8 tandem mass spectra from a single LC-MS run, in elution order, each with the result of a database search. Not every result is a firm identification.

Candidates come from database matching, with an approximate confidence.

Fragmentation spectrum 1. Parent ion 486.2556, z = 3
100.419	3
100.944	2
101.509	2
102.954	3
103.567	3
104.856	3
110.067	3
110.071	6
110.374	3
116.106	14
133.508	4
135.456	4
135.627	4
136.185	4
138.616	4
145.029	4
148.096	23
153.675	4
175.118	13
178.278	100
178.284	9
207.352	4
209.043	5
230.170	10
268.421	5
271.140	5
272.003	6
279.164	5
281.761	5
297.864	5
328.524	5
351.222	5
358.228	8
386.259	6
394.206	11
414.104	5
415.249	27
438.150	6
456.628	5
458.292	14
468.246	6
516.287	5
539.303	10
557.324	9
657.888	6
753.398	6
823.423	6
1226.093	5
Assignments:
175.118  y1 +R
539.303  y4 +NLH
753.398  y6 +DV
358.228  b1 +(tmt)-Q
557.324  b3 +QA
458.292  a2
110.071  imm(H)
230.170  whole tag
ID: (tmt)-QQAM(ox)DVNLHR (prob. 0.70); or other (prob. 0.30)

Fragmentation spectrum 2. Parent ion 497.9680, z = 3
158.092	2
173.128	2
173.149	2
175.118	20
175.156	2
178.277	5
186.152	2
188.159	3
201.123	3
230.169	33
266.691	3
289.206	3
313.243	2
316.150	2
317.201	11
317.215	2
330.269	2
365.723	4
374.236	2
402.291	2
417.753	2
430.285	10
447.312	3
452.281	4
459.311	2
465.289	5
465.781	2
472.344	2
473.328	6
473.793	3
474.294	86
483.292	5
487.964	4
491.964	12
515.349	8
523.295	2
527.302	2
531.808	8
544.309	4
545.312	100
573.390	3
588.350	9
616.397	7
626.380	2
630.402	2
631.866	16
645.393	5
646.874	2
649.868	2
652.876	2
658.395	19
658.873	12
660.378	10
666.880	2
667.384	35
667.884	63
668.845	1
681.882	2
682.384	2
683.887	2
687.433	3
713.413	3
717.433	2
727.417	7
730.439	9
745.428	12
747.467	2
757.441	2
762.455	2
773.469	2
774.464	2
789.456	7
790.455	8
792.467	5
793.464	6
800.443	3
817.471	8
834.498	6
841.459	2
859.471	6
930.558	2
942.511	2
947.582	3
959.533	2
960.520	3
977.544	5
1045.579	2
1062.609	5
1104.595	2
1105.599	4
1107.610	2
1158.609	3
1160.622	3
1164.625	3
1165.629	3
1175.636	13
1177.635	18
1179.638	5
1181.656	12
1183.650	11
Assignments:
175.118  y1 +R
266.691  y2++ +K(tmt)
317.215  y3++ +T
747.467  y4 +N
374.236  y4++
834.498  y5 +S
417.753  y5++
947.582  y6 +L
474.294  y6++
1062.609  y7 +D
531.808  y7++
588.350  y8++ +L
317.201  b1 +(tmt)-S
430.285  b2 +L
545.312  b3 +D
658.395  b4 +L
745.428  b5 +S
859.471  b6 +N
960.520  b7 +T
158.092  y1-NH3
515.349  y2-NH3
616.397  y3-NH3
730.439  y4-NH3
365.723  y4-NH3++
817.471  y5-NH3
930.558  y6-NH3
465.289  y6-H2O++
465.781  y6-NH3++
1045.579  y7-NH3
523.295  y7-NH3++
527.302  b3-H2O
727.417  b5-H2O
841.459  b6-H2O
942.511  b7-H2O
289.206  a1
402.291  a2
630.402  a4
717.433  a5
491.964  p-H2O+++
173.128  internal LS-CO
201.123  internal LS
316.150  internal DLS
459.311  internal TK(tmt)
230.169  whole tag
ID: (tmt)-SLDLSNTK(tmt)R (prob. 0.99)
Calculated mass: 1490.8822 Da

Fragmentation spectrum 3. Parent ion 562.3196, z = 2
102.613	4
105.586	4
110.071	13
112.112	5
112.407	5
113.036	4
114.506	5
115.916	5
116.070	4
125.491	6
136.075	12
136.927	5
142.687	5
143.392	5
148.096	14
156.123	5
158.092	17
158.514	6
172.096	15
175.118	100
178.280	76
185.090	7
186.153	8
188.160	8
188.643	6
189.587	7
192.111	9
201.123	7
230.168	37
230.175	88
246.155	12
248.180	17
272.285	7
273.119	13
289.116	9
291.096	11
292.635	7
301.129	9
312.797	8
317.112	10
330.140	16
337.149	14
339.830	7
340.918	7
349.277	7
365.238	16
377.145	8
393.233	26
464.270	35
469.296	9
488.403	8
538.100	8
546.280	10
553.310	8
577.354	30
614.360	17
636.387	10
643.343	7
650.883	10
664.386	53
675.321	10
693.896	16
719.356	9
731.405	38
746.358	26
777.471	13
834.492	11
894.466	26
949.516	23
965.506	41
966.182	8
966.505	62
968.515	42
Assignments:
175.118  y1 +R
731.405  y7
393.233  b1 +(tmt)-Y
464.270  b2 +A
577.354  b3 +L
664.386  b4 +S
777.471  b5 +L
834.492  b6 +G
949.516  b7 +D
158.092  y1-NH3
273.119  y2-NH3
330.140  y3-NH3
643.343  y6-NH3
365.238  a1
636.387  a4
553.310  p-H2O++
136.075  imm(Y)
230.168  whole tag
ID: (tmt)-YALSLGDR (prob. 0.99)
Calculated mass: 1122.6236 Da

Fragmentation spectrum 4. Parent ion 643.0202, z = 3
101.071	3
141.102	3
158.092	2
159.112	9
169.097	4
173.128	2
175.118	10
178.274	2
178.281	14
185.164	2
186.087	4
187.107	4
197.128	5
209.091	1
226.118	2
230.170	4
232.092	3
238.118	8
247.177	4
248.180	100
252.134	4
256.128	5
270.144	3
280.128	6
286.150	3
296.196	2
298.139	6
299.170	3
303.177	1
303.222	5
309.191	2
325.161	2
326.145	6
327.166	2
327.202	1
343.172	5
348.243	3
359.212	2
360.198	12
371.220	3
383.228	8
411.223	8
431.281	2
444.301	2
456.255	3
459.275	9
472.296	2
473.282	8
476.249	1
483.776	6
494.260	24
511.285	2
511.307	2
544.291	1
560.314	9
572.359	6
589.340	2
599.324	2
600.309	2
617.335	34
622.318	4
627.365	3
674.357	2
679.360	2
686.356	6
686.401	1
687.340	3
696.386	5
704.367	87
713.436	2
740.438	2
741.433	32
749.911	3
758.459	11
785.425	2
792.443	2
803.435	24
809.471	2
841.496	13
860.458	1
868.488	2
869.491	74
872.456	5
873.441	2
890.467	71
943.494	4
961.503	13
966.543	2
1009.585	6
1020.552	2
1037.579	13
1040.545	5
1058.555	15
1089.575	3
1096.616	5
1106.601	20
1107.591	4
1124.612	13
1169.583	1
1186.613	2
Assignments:
175.118  y1 +R
303.177  y2 +Q
360.198  y3 +G
473.282  y4 +L
560.314  y5 +S
617.335  y6 +G
704.367  y7 +S
803.435  y8 +V
890.467  y9 +S
961.503  y10 +A
1058.555  y11 +P
1186.613  y12 +Q
741.433  b5
869.491  b6 +Q
966.543  b7 +P
1037.579  b8 +A
1124.612  b9 +S
158.092  y1-NH3
286.150  y2-NH3
343.172  y3-NH3
456.255  y4-NH3
599.324  y6-H2O
600.309  y6-NH3
686.356  y7-H2O
687.340  y7-NH3
785.425  y8-H2O
872.456  y9-H2O
873.441  y9-NH3
943.494  y10-H2O
1040.545  y11-H2O
1169.583  y12-NH3
1020.552  b8-NH3
1106.601  b9-H2O
1107.591  b9-NH3
713.436  a5
841.496  a6
1009.585  a8
1096.616  a9
141.102  internal PA-CO
159.112  internal SV-CO
169.097  internal PA
186.087  internal GQ
187.107  internal SV
226.118  internal QP
232.092  internal SGS
238.118  internal PAS-H2O
256.128  internal PAS
299.170  internal LGQ
327.166  internal TQP
101.071  imm(Q)
230.170  whole tag
ID: (tmt)-Q(-nh3)SVLTQPASVSGSLGQR (prob. 0.65); or (tmt)-QSVLTQ(-nh3)PASVSGSLGQR (prob. 0.10); or other (prob. 0.25)
The fragments leave the site open.

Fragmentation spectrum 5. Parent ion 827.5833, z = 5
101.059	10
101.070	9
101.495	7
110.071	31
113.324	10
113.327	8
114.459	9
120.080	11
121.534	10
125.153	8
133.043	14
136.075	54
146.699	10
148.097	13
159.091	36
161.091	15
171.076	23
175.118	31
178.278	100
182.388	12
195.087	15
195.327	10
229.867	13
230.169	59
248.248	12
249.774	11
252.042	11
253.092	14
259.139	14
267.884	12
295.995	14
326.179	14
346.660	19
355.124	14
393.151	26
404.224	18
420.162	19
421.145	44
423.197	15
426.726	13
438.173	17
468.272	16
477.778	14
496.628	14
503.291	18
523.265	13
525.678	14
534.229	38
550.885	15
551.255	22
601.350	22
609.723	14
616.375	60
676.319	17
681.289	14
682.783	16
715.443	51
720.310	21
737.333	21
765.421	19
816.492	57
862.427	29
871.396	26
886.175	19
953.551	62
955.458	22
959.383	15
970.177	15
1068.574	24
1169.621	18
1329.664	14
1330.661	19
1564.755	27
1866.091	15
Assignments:
175.118  y1 +R
404.224  y3 +QT
503.291  y4 +V
616.375  y5 +L
715.443  y6 +V
816.492  y7 +T
953.551  y8 +H
1068.574  y9 +D
1169.621  y10 +T
1329.664  y11 +C(cam)
438.173  b4
551.255  b5 +L
737.333  b6 +W
259.139  y2-NH3
468.272  y8-H2O++
420.162  b4-H2O
421.145  b4-NH3
534.229  b5-NH3
720.310  b6-NH3
101.070  a1
195.087  internal GH
253.092  internal DH
423.197  internal DGHL
601.350  internal DQK(tmt)
110.071  imm(H)
120.080  imm(F)
133.043  imm(C(cam))
136.075  imm(Y)
159.091  imm(W)
230.169  whole tag
1330.661  y11 M+1
ID: QDGHLWC(cam)STTSNYEQDQK(tmt)YSFC(cam)TDHTVLVQTR (prob. 0.90)
Calculated mass: 4132.8846 Da

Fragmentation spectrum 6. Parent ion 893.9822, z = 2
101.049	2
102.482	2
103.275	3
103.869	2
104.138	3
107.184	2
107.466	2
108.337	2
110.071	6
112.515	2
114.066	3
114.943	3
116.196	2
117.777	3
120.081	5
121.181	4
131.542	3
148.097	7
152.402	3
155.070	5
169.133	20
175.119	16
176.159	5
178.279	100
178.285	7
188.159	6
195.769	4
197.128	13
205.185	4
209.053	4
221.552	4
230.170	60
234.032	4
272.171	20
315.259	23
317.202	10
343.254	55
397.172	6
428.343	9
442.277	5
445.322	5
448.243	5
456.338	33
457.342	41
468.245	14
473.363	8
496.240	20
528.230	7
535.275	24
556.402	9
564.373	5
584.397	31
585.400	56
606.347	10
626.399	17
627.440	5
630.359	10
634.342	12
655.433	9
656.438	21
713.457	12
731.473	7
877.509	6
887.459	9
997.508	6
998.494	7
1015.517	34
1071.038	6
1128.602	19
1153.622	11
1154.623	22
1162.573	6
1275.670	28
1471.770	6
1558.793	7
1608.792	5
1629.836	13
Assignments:
175.119  y1 +R
442.277  y4 +PVA
626.399  y6 +IA
1153.622  y11
317.202  b1 +(tmt)-S
448.243  b2 +M
535.275  b3 +S
634.342  b4 +V
606.347  a4
230.170  whole tag
ID: (tmt)-SMSVPVESDIAPVAR (prob. 0.75); or other (prob. 0.25)

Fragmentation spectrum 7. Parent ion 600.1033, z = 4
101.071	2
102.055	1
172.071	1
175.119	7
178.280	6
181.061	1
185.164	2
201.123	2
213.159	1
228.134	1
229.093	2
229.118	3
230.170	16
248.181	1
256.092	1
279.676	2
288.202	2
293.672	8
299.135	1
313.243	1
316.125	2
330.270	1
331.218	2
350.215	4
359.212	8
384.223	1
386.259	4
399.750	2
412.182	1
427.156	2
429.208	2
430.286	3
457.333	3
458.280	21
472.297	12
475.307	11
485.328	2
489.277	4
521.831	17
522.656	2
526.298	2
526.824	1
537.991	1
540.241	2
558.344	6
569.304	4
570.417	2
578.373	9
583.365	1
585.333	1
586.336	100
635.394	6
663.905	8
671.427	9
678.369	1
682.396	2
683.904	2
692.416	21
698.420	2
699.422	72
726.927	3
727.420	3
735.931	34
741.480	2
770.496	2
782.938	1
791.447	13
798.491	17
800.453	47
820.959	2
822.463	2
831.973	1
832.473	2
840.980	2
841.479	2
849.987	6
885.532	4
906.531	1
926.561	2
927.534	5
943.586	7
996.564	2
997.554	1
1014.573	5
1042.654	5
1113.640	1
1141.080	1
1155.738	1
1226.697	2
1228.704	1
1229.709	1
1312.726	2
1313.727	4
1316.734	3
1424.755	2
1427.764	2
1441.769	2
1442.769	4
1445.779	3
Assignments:
175.119  y1 +R
288.202  y2 +I
359.212  b1 +(tmt)-E
472.297  b2 +I
586.336  b3 +N
699.422  b4 +L
840.980  y12-NH3++
682.396  b4-NH3
331.218  a1
558.344  a3
671.427  a4
101.071  imm(Q)
102.055  imm(E)
230.170  whole tag
841.479  y12-NH3++ M+1
ID: (tmt)-EINLNN(deam)MK(tmt)RTPIPQIR isolated at M+1 (prob. 0.20); or (tmt)-EINLNNMK(tmt)RTPIPQ(deam)IR isolated at M+1 (prob. 0.15); or (tmt)-EINLN(deam)NMK(tmt)RTPIPQIR isolated at M+1 (prob. 0.10); or other (prob. 0.55)

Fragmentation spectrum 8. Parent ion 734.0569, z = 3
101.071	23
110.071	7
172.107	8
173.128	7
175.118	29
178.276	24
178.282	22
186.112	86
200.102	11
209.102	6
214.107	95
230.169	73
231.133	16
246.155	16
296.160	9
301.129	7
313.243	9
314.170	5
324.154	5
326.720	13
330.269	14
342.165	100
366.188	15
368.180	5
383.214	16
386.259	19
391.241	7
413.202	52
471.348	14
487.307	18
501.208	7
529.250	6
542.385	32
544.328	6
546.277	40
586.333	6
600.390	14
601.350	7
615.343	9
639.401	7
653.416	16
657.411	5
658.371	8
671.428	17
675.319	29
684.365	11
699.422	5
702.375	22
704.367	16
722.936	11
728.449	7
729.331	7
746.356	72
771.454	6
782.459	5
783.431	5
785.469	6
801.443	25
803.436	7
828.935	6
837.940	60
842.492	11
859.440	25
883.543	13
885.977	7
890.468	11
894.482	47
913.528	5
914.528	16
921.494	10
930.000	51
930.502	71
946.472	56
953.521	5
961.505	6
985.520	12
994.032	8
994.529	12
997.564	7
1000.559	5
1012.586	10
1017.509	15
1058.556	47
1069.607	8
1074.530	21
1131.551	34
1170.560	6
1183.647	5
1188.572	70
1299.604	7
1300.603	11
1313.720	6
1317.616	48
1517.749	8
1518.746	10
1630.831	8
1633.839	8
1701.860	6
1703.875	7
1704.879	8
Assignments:
175.118  y1 +R
246.155  y2 +A
383.214  y3 +H
546.277  y4 +Y
675.319  y5 +E
746.356  y6 +A
859.440  y7 +L
946.472  y8 +S
1017.509  y9 +A
1074.530  y10 +G
1131.551  y11 +G
1188.572  y12 +G
1317.616  y13 +E
883.543  b5
1012.586  b6 +E
1069.607  b7 +G
1183.647  b9 +GG
366.188  y3-NH3
529.250  y4-NH3
729.331  y6-NH3
1170.560  y12-H2O
1299.604  y13-H2O
296.160  internal LAE-H2O
314.170  internal LAE
501.208  internal AEYH
101.071  imm(Q)
110.071  imm(H)
230.169  whole tag
1300.603  y13-H2O M+1
ID: (tmt)-LQALK(succ)EGGGASLAEYHAR (prob. 0.90)
Calculated mass: 2199.1487 Da; Protein: Apolipoprotein A-I (APOA1, A0A8C0Q1U9)

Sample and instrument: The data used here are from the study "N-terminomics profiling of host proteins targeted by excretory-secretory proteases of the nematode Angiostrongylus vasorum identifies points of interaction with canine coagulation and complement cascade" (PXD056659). The study's record names Canis lupus familiaris and Angiostrongylus vasorum. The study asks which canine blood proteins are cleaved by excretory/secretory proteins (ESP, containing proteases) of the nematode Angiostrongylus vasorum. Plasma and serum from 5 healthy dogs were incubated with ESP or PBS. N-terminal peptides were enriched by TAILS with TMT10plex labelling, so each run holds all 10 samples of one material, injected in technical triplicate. Sample details: material: serum; health: healthy; tmt channels: Angiostrongylus vasorum ESP-treated and PBS control, 5 dogs each; extract: post-polymer N-terminal peptides (TAILS). The protease here was trypsin. Instrument: Orbitrap Fusion Lumos; fragmentation: HCD.